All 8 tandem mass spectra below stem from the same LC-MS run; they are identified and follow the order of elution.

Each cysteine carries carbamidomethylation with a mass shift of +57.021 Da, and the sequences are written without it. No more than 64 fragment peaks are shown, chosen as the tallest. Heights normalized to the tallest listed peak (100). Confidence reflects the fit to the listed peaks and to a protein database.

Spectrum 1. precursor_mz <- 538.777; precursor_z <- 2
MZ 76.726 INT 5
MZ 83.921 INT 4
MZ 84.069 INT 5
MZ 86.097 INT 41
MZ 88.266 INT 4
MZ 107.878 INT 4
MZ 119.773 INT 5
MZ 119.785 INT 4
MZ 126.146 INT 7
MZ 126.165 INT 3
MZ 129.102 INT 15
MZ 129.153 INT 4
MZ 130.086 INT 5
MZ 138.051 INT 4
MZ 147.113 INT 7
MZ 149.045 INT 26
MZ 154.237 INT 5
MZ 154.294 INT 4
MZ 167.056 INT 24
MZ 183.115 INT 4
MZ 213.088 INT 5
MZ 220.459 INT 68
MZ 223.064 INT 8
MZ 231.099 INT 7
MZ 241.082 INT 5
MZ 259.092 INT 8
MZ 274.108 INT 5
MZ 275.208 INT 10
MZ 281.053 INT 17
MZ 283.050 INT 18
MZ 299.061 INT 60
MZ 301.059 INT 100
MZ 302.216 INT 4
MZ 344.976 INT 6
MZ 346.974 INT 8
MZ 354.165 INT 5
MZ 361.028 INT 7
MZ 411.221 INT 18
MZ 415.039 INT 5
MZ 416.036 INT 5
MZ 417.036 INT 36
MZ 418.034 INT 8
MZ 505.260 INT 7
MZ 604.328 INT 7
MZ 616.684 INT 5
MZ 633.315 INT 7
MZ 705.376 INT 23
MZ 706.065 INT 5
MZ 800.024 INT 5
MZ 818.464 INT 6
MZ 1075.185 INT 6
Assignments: [(147.113, "y1 +K"), (275.208, "y2 +K"), (505.260, "y4 +DD"), (604.328, "y5 +V"), (705.376, "y6 +T"), (818.464, "y7 +I"), (259.092, "b2 +EE"), (129.102, "y1-H2O"), (130.086, "y1-NH3"), (241.082, "b2-H2O"), (354.165, "b3-H2O"), (231.099, "a2"), (86.097, "imm. L/I")]
Candidate sequences:
#1 EEITVDDKK, probability 0.99

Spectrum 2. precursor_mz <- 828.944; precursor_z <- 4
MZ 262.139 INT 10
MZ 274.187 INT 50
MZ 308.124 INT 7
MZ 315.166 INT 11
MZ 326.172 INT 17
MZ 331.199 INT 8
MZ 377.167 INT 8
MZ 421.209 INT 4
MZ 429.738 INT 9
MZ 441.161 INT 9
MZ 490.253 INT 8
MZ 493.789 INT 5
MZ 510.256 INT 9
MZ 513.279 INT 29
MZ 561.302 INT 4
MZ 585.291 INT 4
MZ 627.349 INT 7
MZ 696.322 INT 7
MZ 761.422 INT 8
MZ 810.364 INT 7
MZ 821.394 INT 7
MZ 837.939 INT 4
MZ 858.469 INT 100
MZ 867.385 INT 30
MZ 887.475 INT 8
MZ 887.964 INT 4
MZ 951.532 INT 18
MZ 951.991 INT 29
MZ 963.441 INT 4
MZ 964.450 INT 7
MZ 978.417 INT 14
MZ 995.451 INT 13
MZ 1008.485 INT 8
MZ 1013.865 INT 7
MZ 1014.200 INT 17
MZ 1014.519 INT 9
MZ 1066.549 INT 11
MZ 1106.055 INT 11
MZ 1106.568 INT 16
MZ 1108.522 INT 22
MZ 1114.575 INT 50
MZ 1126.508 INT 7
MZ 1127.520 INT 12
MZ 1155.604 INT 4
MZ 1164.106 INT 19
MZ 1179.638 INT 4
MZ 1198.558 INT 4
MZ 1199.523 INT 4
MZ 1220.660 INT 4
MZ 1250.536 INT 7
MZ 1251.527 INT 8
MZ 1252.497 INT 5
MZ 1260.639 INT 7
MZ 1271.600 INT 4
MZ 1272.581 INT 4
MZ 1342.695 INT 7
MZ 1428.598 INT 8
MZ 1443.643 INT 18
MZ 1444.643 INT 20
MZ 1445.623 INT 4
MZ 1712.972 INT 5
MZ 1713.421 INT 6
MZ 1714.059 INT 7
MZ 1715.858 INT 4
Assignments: [(274.187, "y2 +VR"), (561.302, "y5 +TAD"), (761.422, "y7 +TV"), (858.469, "y8 +P"), (429.738, "y8^2+"), (493.789, "y9^2+ +K"), (513.279, "b4"), (1008.485, "b9"), (837.939, "b15^2+"), (887.475, "b16^2+ +V"), (951.991, "b17^2+ +E"), (1114.575, "b20^2+ +PID"), (1164.106, "b21^2+ +V"), (1013.865, "b28^3+"), (1106.055, "b20-NH3^2+"), (1155.604, "b21-NH3^2+"), (326.172, "internal VEP"), (585.291, "internal PTVTAD"), (1014.200, "b28^3+ M+1")]
Candidate sequences:
#1 QIRDPPEGDVIRPSNVEPIDVKPTVTADVR, probability 0.90

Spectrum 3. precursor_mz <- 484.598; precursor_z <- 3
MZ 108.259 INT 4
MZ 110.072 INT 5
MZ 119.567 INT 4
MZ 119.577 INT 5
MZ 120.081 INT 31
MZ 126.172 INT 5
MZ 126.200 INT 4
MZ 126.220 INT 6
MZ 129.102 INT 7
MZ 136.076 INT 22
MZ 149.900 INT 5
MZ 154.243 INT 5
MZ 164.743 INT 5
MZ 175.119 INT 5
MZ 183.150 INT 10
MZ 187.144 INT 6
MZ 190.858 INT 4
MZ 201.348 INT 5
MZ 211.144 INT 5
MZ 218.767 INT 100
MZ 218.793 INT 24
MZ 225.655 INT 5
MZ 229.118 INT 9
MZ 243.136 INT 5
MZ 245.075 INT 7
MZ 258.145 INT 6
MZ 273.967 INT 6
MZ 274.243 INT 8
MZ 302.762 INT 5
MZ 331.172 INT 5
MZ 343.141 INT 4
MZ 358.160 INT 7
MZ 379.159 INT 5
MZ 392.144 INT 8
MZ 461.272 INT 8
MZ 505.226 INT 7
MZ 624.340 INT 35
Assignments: [(461.272, "y4"), (624.340, "y5 +Y"), (229.118, "b2 +LD"), (358.160, "b3 +E"), (505.226, "b4 +F"), (129.102, "y1-H2O"), (379.159, "internal YSQ"), (392.144, "internal DEF"), (120.081, "imm. F"), (136.076, "imm. Y")]
Candidate sequences:
#1 LDEFLPIYSQVK, probability 0.90

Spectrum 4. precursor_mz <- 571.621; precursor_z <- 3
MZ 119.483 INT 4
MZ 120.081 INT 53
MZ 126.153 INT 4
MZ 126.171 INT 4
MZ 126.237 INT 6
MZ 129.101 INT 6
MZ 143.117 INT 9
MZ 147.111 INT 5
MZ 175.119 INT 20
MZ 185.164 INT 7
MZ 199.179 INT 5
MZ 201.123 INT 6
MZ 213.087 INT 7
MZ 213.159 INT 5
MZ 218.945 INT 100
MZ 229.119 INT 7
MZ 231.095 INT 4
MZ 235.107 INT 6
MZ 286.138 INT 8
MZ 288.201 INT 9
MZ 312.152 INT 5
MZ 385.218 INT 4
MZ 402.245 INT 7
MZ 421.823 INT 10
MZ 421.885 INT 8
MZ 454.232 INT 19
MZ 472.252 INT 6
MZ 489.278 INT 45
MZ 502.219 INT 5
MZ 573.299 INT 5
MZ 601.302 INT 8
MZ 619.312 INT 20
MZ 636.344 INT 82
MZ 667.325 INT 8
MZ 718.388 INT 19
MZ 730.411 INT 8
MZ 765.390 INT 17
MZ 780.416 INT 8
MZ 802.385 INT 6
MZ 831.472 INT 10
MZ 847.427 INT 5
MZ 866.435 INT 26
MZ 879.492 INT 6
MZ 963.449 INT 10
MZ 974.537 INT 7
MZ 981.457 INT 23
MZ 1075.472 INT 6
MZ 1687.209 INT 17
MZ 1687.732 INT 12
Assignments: [(175.119, "y1 +R"), (288.201, "y2 +I"), (402.245, "y3 +N"), (489.278, "y4 +S"), (636.344, "y5 +F"), (765.390, "y6 +E"), (866.435, "y7 +T"), (981.457, "y8 +D"), (286.138, "b3 +LGD"), (619.312, "b6 +FSV"), (847.427, "b8 +ID"), (385.218, "y3-NH3"), (472.252, "y4-NH3"), (963.449, "y8-H2O"), (601.302, "b6-H2O"), (143.117, "a2"), (185.164, "internal VI-CO"), (201.123, "internal ID-CO"), (213.087, "internal TE-H2O"), (213.159, "internal VI"), (229.119, "internal ID"), (231.095, "internal TE"), (235.107, "internal FS"), (120.081, "imm. F")]
Candidate sequences:
#1 LGDFSVIDTEFSNIR, probability 0.99

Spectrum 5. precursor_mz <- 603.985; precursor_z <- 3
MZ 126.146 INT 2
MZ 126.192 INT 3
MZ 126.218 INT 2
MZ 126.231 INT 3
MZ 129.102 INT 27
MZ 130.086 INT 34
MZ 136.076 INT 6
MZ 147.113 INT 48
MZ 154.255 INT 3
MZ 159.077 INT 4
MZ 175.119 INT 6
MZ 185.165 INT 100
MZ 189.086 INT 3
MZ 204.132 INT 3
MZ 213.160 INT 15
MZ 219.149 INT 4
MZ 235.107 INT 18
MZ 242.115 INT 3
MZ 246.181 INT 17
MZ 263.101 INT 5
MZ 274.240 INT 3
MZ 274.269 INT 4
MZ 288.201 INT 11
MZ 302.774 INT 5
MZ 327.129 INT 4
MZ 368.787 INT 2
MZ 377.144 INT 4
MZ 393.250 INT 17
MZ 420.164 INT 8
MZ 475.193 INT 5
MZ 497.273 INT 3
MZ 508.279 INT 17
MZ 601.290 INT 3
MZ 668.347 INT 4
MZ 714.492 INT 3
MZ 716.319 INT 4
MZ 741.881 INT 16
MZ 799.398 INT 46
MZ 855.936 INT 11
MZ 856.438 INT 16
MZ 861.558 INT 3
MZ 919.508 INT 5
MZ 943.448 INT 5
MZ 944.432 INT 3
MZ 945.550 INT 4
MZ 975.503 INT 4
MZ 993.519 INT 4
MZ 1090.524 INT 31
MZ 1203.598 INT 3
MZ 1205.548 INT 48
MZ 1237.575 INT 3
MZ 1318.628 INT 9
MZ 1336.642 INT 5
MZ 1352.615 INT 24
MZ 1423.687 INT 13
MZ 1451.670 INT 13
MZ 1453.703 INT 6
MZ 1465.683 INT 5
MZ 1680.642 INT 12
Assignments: [(147.113, "y1 +K"), (246.181, "y2 +V"), (393.250, "y3 +F"), (508.279, "y4 +D"), (497.273, "y8^2+"), (668.347, "y11^2+ +NLD"), (741.881, "y12^2+ +F"), (799.398, "y13^2+ +D"), (855.936, "y14^2+ +I"), (213.160, "b2 +VI"), (129.102, "y1-H2O"), (130.086, "y1-NH3"), (185.165, "a2"), (235.107, "internal DF-CO"), (263.101, "internal DF"), (377.144, "internal DFN"), (856.438, "y14^2+ M+1")]
Candidate sequences:
#1 VIDFNLDRTLDDFVK, probability 0.99
Source protein: Protein disulfide-isomerase (Pdi, P54399)
Residues: 453-467

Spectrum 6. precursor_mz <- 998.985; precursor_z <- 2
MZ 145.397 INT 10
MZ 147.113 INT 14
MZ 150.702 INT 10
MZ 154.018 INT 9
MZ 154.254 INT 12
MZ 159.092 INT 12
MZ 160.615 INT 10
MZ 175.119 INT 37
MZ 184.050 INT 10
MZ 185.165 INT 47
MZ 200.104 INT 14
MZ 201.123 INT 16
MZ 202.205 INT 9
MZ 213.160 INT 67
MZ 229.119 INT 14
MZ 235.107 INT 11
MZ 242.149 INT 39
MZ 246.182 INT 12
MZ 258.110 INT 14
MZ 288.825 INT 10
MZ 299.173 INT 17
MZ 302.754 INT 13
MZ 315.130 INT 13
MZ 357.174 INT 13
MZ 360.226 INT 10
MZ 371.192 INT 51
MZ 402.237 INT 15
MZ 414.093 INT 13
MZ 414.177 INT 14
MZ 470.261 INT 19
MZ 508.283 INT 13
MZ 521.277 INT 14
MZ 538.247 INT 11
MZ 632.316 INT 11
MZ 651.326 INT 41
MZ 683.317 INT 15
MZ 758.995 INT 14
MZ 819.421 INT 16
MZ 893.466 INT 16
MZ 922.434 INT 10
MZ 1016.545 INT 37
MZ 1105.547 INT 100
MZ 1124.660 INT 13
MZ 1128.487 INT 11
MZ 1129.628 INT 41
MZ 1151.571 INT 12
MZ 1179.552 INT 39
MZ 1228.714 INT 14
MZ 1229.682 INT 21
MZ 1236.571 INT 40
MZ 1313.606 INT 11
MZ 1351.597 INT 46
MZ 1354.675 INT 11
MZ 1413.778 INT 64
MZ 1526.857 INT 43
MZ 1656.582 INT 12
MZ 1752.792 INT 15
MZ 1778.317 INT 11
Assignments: [(147.113, "y1 +K"), (538.247, "y4 +DFE"), (651.326, "y5 +L"), (893.466, "y7 +LE"), (1105.547, "y9 +PD"), (1236.571, "y10 +M"), (1351.597, "y11 +D"), (213.160, "b2 +LV"), (360.226, "b3 +F"), (185.165, "a2"), (315.130, "internal AQD"), (683.317, "internal PDLELD")]
Candidate sequences:
#1 LVFSAQDMPDLELDFEK, probability 0.99
Source protein: RH59033p (Marc, Q8SXE5)
Residues: 124-140

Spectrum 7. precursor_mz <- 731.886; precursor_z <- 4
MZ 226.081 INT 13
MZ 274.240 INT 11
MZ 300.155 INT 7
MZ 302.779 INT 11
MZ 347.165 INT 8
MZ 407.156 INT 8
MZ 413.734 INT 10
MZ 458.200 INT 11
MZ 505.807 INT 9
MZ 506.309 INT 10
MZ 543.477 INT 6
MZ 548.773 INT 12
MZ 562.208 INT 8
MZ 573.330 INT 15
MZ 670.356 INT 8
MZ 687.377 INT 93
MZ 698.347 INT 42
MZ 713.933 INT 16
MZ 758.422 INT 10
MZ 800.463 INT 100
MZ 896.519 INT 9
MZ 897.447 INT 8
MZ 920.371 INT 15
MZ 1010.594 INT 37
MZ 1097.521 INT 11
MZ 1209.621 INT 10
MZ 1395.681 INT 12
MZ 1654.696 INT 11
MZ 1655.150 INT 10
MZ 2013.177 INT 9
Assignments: [(573.330, "y5"), (687.377, "y6 +N"), (800.463, "y7 +L"), (1010.594, "y9 +PL"), (505.807, "y9^2+"), (300.155, "b3 +LGE"), (1097.521, "b10"), (1395.681, "b13 +VQA"), (698.347, "b13^2+"), (670.356, "y6-NH3"), (896.519, "y8-NH3"), (407.156, "internal YEN"), (506.309, "y9^2+ M+1")]
Candidate sequences:
#1 LGEPSEYAHLVQAIYENPLLNGEVIR, probability 0.90
Source protein: 3-hydroxyacyl-CoA dehydrogenase type-2 (scu, O18404)
Residues: 221-246

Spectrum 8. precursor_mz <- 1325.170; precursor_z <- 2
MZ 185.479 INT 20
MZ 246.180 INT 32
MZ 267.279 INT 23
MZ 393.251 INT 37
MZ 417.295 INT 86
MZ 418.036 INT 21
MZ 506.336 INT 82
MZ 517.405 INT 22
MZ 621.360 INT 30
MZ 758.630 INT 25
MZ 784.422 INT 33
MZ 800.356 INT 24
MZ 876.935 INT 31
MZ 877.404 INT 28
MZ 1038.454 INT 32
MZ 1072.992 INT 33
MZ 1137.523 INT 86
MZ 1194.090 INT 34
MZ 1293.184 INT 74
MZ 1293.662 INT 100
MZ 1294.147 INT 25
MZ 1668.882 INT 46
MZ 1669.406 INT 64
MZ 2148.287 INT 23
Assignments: [(246.180, "y2 +VK"), (393.251, "y3 +F"), (506.336, "y4 +L"), (621.360, "y5 +D"), (784.422, "y6 +Y"), (800.356, "b9"), (1038.454, "b11 +TH"), (1137.523, "b12 +V")]
Candidate sequences:
#1 VGLGGDGEDTHVQM(ox)LLNLYDLFVK, probability 0.90

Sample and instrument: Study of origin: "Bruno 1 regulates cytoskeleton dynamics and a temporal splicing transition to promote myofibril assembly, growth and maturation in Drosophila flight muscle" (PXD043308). Taxon: Drosophila melanogaster. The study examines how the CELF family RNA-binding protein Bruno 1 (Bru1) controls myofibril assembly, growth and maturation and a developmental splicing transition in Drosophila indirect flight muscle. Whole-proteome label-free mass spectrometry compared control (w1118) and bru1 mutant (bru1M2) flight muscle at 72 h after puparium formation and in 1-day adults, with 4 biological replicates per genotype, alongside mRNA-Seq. Sample conditions: material: flight muscle. Proteolysis: trypsin. The instrument in this experiment was Q Exactive HF; ions were fragmented by HCD.